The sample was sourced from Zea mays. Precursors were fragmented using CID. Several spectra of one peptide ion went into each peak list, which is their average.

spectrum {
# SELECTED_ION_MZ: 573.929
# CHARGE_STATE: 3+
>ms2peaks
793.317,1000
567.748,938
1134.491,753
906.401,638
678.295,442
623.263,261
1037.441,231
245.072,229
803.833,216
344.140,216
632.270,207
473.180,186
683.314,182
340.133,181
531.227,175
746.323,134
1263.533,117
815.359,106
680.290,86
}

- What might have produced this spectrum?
  IDEVEPMIDFC[Carbamidomethyl]SHK
Estimated confidence: 0.99

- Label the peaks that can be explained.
  245.072 DE internal
344.140 DEV internal
473.180 DEVE internal
531.227 y4
567.748 y9++
623.263 y10-H2O++
632.270 y10++
678.295 y5
683.314 b6
746.323 y12++
793.317 y6
803.833 y13++
906.401 y7
1037.441 y8
1134.491 y9
1263.533 y10